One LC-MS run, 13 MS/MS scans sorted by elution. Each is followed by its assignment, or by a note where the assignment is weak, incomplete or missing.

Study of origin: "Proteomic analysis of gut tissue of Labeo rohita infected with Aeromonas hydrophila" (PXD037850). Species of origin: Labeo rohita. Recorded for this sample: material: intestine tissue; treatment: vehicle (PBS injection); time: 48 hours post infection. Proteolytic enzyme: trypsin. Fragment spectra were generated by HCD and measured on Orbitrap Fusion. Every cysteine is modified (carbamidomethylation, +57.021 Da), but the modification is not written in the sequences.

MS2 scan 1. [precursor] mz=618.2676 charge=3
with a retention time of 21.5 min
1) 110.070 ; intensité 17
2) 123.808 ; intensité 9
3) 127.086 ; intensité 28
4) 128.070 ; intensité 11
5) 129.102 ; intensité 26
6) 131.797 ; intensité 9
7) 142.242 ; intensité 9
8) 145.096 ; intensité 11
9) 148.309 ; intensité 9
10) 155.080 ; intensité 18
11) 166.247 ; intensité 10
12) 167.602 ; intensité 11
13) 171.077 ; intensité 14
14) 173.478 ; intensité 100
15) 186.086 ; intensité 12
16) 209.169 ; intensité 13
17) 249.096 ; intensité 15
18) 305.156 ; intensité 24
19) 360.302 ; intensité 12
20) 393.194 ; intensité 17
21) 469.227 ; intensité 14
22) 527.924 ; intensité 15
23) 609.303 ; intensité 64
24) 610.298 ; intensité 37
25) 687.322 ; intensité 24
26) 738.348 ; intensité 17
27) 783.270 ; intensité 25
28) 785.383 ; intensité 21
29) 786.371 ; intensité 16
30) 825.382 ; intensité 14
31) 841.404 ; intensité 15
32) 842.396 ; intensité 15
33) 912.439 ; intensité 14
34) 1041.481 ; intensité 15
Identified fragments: 609.30 [y5]; 305.16 [y5²⁺]; 738.35 [y6]; 825.38 [y7]; 249.10 [b2-NH3]; 783.27 [b7-NH3]; 110.07 [immonium H]
Top hit: QHSTACDLDSEPAHER
Probability correct: 60%
Other possibilities: none of these [40%]

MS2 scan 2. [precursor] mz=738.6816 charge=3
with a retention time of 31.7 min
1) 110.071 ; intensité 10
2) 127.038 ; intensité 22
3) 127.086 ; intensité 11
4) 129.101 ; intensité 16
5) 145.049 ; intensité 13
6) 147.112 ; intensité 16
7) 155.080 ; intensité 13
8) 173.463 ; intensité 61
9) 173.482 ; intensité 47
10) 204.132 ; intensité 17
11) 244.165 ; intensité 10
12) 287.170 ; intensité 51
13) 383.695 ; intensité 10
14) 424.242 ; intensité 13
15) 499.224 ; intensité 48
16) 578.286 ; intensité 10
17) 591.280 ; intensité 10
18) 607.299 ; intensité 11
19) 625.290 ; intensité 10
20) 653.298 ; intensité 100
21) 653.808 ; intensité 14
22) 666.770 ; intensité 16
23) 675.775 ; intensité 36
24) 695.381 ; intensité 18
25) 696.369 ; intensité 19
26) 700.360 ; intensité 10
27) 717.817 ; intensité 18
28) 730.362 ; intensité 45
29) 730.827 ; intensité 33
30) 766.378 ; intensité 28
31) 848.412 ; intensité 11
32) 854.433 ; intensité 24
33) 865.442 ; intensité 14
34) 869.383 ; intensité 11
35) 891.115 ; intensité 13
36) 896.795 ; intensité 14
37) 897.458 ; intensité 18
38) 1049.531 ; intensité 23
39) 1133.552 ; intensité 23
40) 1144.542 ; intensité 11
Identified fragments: no assignments
Top hit: no peptide assigned

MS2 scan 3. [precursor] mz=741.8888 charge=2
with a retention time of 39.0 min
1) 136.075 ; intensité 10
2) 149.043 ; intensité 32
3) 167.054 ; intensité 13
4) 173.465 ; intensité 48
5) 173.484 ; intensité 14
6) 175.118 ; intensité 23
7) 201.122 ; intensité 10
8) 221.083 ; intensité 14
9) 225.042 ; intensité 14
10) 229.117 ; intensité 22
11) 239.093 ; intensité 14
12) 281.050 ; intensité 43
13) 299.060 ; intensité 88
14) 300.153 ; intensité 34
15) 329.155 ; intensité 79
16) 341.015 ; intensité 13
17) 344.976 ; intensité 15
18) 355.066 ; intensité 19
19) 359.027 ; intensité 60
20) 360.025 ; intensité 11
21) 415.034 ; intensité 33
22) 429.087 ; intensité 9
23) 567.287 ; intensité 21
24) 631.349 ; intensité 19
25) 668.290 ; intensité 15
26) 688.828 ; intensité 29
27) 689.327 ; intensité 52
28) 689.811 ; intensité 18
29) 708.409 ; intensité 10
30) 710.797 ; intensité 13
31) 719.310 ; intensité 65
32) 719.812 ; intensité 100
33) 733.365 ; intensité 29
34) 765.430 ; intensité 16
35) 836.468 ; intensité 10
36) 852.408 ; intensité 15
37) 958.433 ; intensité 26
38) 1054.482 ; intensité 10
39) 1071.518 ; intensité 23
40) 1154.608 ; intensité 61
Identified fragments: 175.12 [y1]; 631.35 [y5]; 1154.61 [y10]; 329.16 [b3]; 852.41 [b8]; 733.37 [parent-NH3²⁺]
Top hit: RGDPTLPDTINQR
Probability correct: 90%

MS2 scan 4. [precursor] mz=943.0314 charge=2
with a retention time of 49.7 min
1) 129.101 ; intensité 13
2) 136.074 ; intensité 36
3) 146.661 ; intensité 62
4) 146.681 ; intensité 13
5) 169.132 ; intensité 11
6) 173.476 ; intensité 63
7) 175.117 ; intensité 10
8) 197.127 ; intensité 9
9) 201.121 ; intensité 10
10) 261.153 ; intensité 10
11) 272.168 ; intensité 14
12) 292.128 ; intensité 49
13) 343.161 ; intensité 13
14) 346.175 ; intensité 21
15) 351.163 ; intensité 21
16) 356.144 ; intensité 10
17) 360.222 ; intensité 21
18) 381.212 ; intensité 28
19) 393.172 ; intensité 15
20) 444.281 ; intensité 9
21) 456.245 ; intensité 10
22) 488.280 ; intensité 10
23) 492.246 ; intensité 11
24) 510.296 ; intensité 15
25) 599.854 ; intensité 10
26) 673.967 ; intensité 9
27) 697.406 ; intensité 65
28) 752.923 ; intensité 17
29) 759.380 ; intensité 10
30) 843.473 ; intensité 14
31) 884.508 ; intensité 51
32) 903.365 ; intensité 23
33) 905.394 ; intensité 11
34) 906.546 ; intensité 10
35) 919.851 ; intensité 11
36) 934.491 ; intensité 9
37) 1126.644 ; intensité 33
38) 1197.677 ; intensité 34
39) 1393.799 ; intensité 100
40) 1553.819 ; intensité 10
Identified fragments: 261.15 [y3]; 360.22 [y4]; 488.28 [y5]; 884.51 [y9]; 1126.64 [y12]; 1197.68 [y13]; 1393.80 [y15]; 697.41 [y15²⁺]; 201.12 [b2]; 492.25 [b4]; 129.10 [y1-H2O]; 752.92 [y16-NH3²⁺]; 346.18 [b3-H2O]; 169.13 [internal PV-CO]; 197.13 [internal PV]; 292.13 [internal YQ]; 393.17 [internal TYQ]; 510.30 [internal PVAGGK]; 136.07 [immonium Y]
Top hit: VTYQPVAGGKPLSVQVGGK
Probability correct: 90%

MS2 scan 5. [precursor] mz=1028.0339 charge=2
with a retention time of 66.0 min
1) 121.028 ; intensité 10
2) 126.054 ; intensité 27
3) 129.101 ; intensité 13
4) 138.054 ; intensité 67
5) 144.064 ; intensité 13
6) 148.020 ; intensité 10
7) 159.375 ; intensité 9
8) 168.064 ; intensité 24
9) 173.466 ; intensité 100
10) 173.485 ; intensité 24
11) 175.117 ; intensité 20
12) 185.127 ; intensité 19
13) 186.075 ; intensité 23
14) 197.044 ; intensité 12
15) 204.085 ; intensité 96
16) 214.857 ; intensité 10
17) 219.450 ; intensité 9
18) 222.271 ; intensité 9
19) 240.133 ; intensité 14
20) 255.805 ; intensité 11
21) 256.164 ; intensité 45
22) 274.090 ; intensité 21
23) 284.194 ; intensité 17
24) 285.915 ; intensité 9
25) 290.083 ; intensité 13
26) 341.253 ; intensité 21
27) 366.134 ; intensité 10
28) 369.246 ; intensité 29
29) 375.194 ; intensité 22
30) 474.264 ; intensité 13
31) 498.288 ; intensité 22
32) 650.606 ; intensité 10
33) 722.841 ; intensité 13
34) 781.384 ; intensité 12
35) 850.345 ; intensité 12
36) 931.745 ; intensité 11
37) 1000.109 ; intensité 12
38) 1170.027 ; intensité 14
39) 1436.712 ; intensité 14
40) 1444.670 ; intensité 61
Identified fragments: 375.19 [y3]; 474.26 [y4]; 1444.67 [y12]; 722.84 [y12²⁺]; 185.13 [b2]; 256.16 [b3]; 369.25 [b4]; 129.10 [y1-H2O]; 341.25 [a4]
Top hit: LAAILEPNQETCQLVNNK
Probability correct: 90%

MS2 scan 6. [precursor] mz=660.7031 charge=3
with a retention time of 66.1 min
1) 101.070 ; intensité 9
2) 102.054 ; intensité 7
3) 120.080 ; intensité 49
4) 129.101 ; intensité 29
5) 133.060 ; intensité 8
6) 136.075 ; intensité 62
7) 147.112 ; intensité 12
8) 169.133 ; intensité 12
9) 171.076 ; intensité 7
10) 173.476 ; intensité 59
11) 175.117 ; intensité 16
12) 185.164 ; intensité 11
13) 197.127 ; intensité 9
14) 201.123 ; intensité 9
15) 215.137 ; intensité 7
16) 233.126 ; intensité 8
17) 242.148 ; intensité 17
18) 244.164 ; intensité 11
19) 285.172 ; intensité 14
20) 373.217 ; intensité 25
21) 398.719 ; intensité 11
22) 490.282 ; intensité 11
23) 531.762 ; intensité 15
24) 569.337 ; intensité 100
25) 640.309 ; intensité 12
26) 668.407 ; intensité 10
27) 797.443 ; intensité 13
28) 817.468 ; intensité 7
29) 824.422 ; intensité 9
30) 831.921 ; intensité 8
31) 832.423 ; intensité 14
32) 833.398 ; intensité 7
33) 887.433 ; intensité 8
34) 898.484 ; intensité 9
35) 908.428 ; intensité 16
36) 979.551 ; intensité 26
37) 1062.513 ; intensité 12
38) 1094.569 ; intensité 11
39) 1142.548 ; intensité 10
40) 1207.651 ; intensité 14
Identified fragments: no assignments
Top hit: no confident match

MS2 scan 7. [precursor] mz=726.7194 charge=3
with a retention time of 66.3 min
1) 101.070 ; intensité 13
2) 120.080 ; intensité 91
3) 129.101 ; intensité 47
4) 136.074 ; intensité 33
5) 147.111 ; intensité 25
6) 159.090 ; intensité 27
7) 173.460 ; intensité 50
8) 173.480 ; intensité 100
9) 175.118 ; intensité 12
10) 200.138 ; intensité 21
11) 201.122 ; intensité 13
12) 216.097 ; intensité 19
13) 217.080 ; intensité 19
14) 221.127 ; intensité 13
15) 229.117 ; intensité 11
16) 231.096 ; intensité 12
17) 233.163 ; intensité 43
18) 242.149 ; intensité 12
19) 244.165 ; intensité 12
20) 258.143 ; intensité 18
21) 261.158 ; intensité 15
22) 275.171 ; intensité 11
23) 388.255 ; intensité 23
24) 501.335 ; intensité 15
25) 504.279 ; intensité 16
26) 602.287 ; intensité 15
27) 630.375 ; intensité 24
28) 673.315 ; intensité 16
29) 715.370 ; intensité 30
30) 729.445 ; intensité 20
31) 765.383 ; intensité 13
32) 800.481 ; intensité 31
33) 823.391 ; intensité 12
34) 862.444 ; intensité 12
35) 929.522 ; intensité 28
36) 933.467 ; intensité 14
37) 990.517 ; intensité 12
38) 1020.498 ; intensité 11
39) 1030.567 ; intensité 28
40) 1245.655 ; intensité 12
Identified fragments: 147.11 [y1]; 275.17 [y2]; 388.26 [y3]; 501.34 [y4]; 630.38 [y5]; 729.45 [y6]; 800.48 [y7]; 929.52 [y8]; 1030.57 [y9]; 1245.66 [y11]; 261.16 [b2]; 504.28 [b4]; 715.37 [b6]; 862.44 [b7]; 933.47 [b8]; 1020.50 [b9]; 129.10 [y1-H2O]; 258.14 [y2-NH3]; 233.16 [a2]; 201.12 [internal VE-CO]; 216.10 [internal SQ]; 229.12 [internal VE]; 231.10 [internal TE]; 242.15 [internal IQ]; 101.07 [immonium Q]; 120.08 [immonium F]
Top hit: FIKDPNFASQTEAVEIIQK
Probability correct: 99%

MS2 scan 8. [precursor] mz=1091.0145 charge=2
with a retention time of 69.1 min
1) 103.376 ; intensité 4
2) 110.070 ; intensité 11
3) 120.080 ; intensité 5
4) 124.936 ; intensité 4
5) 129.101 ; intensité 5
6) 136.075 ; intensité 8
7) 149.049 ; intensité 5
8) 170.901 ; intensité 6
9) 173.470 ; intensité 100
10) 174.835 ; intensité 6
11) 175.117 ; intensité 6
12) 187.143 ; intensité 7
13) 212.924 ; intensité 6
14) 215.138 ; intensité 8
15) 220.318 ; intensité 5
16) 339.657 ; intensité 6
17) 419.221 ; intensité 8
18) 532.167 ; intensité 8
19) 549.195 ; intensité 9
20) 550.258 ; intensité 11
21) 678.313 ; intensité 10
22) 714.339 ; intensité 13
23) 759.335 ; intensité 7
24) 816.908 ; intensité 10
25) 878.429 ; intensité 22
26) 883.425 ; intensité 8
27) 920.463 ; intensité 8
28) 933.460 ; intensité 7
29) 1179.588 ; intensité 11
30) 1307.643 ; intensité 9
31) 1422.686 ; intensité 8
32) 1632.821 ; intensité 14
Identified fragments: 419.22 [y4]; 550.26 [y5]; 678.31 [y6]; 878.43 [y8]; 1179.59 [y11]; 1307.64 [y12]; 1422.69 [y13]; 1632.82 [y15]; 816.91 [y15²⁺]; 549.20 [b5]; 759.34 [b7]; 129.10 [y1-H2O]; 532.17 [b5-NH3]
Top hit: TGM[Oxidation]ENPLDQSTISLQMGTNK
Probability correct: 90%

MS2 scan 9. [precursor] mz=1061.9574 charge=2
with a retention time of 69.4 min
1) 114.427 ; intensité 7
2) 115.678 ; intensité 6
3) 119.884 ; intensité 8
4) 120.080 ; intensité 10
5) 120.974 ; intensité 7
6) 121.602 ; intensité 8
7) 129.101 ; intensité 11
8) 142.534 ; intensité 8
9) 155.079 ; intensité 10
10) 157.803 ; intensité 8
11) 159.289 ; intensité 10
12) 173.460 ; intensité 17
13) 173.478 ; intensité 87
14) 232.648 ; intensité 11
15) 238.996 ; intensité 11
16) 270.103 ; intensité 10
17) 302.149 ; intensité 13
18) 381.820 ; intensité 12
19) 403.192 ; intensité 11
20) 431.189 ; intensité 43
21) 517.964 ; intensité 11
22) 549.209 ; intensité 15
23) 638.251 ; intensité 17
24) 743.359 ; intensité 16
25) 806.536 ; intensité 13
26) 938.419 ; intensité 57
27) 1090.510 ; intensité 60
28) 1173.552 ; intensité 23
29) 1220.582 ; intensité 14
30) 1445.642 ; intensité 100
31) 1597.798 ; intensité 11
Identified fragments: 638.25 [y5]; 1090.51 [y9]; 1445.64 [y12]; 938.42 [y16²⁺]; 549.21 [b5]; 155.08 [internal PG]; 302.15 [internal PGF]; 431.19 [internal PGFE]; 120.08 [immonium F]
Top hit: CSPGFEPEEPIEITCDSR
Probability correct: 90%

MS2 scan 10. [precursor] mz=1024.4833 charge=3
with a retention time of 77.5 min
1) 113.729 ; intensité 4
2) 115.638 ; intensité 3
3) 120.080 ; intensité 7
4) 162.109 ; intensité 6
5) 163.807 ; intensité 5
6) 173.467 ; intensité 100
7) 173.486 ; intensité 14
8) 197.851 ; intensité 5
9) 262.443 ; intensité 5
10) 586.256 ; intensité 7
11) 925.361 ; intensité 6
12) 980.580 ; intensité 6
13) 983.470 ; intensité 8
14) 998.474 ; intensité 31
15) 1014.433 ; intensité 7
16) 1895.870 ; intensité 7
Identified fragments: no assignments
Top hit: unidentified

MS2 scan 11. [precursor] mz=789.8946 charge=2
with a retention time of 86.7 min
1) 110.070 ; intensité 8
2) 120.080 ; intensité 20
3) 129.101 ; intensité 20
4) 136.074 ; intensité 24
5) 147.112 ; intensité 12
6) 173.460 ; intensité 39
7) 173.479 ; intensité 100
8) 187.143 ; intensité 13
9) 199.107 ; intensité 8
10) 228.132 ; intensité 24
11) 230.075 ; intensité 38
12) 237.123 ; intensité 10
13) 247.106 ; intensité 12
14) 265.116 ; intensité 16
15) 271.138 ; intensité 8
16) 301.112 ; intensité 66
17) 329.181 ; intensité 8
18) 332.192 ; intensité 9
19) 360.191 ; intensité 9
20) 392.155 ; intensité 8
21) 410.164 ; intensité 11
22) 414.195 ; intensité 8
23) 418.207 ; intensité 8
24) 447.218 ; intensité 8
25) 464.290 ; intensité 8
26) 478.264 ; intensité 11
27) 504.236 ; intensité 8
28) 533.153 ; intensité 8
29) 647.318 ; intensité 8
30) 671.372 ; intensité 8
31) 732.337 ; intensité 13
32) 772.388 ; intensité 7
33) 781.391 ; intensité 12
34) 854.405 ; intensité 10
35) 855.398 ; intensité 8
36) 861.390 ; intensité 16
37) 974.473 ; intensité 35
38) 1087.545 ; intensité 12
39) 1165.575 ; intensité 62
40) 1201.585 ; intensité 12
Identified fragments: 147.11 [y1]; 478.26 [y4]; 854.41 [y7]; 1165.58 [y10]; 230.08 [b2]; 301.11 [b3]; 414.20 [b4]; 129.10 [y1-H2O]; 120.08 [immonium F]
Top hit: DNAIPTIFDNPSFK
Probability correct: 90%
Another precursor seems to contribute: YTLNILEDLGDGQK [z=2] - 265.12 [b2]; 332.19 [y3]; 447.22 [y4]; 504.24 [y5]; 861.39 [y8]; 974.47 [y9]

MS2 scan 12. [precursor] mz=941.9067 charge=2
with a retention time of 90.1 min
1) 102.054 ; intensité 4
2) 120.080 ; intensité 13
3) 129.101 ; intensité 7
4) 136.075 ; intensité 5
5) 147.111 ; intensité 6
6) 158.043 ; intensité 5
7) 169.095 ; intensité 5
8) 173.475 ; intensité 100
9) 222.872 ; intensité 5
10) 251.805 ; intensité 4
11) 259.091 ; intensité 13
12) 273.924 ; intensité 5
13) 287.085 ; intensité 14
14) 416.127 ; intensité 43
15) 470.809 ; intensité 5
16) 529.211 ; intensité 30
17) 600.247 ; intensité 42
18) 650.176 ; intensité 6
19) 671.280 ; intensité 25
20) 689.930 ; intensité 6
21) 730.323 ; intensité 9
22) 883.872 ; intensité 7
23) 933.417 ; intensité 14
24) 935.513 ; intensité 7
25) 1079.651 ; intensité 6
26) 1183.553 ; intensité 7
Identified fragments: no assignments
Top hit: no reliable match

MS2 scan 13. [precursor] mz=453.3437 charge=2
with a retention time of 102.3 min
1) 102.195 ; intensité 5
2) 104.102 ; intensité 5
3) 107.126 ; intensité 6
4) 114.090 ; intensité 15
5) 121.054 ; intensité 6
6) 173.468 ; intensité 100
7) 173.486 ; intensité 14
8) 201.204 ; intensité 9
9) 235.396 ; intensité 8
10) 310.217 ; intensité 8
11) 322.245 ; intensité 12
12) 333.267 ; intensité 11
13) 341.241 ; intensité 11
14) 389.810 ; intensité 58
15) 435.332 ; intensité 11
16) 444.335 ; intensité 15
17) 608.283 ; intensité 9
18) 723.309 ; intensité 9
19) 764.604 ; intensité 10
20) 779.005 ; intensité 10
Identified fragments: no assignments
Top hit: no confident match